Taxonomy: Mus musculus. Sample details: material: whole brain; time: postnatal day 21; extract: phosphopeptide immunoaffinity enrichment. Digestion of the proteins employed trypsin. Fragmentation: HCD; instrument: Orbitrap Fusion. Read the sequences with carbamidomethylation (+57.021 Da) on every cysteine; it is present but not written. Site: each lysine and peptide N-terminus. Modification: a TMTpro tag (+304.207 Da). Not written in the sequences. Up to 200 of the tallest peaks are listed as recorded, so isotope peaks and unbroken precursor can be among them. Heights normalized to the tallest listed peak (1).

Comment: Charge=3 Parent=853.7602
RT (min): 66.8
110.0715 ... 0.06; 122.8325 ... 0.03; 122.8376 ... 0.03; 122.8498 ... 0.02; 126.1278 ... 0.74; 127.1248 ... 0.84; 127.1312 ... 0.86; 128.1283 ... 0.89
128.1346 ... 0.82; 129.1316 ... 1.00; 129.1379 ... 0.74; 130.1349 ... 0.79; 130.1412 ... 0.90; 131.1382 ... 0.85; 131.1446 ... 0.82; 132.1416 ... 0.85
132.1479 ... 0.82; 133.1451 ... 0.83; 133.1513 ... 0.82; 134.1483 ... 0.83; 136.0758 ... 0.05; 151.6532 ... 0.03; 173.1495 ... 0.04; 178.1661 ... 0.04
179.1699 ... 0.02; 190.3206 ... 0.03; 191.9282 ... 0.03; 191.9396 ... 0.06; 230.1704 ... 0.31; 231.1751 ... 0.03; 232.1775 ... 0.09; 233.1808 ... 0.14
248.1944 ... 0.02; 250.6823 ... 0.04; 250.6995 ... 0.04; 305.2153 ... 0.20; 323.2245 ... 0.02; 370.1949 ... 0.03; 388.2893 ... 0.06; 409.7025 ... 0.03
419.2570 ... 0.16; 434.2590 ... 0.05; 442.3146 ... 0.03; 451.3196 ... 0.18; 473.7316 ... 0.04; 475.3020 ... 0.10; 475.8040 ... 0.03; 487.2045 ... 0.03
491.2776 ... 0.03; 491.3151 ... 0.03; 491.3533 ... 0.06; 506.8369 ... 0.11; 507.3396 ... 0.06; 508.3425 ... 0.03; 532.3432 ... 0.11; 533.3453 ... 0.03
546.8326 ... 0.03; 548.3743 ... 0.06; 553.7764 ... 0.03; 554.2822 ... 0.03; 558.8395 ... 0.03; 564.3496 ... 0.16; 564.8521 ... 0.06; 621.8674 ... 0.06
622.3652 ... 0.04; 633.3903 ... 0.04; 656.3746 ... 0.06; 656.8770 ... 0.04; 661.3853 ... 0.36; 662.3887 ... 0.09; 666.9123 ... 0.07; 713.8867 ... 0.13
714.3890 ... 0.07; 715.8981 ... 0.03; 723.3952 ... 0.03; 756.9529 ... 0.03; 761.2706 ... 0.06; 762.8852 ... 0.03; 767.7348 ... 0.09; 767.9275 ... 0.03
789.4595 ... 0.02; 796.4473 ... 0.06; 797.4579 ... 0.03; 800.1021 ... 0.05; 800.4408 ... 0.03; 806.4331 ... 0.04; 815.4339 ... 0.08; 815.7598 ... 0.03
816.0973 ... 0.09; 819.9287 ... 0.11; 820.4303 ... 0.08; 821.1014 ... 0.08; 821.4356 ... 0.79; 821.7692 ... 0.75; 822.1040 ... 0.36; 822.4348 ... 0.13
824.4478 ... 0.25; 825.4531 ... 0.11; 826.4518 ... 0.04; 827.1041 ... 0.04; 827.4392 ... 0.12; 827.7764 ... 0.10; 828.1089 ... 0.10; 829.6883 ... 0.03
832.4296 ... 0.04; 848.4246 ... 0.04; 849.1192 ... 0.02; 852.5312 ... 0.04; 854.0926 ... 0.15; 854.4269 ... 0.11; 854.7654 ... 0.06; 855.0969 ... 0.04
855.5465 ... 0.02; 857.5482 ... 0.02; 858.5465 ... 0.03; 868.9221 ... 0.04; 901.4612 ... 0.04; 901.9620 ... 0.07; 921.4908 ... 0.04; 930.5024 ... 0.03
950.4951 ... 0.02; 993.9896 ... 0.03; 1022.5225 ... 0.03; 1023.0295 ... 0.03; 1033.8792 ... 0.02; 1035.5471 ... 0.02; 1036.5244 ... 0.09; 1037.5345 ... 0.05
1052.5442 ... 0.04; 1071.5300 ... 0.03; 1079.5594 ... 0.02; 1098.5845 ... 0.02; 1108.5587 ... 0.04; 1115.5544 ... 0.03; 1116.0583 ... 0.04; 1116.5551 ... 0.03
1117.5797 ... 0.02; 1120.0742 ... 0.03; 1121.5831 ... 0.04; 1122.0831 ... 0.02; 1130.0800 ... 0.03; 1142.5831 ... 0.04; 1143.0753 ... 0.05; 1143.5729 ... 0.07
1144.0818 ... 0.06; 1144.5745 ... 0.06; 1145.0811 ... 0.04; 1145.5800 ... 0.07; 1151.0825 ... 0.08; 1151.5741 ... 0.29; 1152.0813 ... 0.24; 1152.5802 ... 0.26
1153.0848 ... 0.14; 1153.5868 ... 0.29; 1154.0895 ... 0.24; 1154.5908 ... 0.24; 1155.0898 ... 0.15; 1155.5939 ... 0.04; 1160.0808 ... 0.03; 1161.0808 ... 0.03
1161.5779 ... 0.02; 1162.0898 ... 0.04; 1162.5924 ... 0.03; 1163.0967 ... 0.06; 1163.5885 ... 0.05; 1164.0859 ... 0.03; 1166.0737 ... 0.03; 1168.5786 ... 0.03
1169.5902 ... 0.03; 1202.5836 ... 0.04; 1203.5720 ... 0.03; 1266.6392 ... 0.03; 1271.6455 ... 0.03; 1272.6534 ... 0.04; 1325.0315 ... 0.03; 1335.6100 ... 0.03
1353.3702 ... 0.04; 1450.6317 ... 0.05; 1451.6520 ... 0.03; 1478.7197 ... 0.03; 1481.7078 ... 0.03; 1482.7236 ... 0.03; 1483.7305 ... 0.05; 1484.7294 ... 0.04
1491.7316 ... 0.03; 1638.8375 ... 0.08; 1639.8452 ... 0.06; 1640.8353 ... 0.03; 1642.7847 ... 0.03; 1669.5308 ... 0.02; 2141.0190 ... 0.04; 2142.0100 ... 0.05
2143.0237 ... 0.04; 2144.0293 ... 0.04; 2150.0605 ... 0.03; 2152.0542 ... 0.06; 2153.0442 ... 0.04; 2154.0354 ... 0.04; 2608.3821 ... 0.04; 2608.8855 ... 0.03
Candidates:
* NLQYPDDS[+79.9663]DDEKK - near certain
Modified residues: phosphorylation on S8
Error: -5.3 ppm
Intensity explained: 60%
Cleavages seen: 9 of 12
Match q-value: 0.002
Source protein: Nectin-1 (Nectin1, Q9JKF6)
Protein positions: 414-426
Organism: Mus musculus
Specificity: one end was not made by the enzyme
Order not shown by the fragments: Q3-Y4, P5-D6, D7-S8
Fragment assignments: 451.3196 = y(1), 442.3146 = y(2)^2, 506.8369 = y(3)^2, 564.3496 = y(4)^2, 621.8674 = y(5)^2, 762.8852 = y(7)^2, 868.9221 = y(9)^2, 2141.0190 = y(12), 419.2570 = b(1), 532.3432 = b(2), 1035.5471 = b(6), 656.3746 = y(6)-98^2, 713.8867 = y(7)-98^2, 1638.8375 = y(9)-98, 819.9287 = y(9)-98^2, 901.4612 = y(10)-98^2, 806.4331 = b(4)-17, 821.1014 = parent-98^3, 136.0758 = imm(Y), 305.2153 = tag ion, 126.1278 = reporter ion, 127.1248 = reporter ion, 127.1312 = reporter ion, 128.1283 = reporter ion, 128.1346 = reporter ion, 129.1316 = reporter ion, 129.1379 = reporter ion, 130.1349 = reporter ion, 130.1412 = reporter ion, 131.1382 = reporter ion, 131.1446 = reporter ion, 132.1416 = reporter ion, 132.1479 = reporter ion, 133.1451 = reporter ion, 133.1513 = reporter ion, 134.1483 = reporter ion, 507.3396 = y(3)^2 13C, 533.3453 = b(2) 13C, 564.8521 = y(4)^2 13C, 622.3652 = y(5)^2 13C, 656.8770 = y(6)-98^2 13C, 714.3890 = y(7)-98^2 13C, 820.4303 = y(9)-98^2 13C, 901.9620 = y(10)-98^2 13C, 1639.8452 = y(9)-98 13C, 1640.8353 = y(9)-98 13C2, 2142.0100 = y(12) 13C, 2143.0237 = y(12) 13C2, 2144.0293 = y(12) 13C3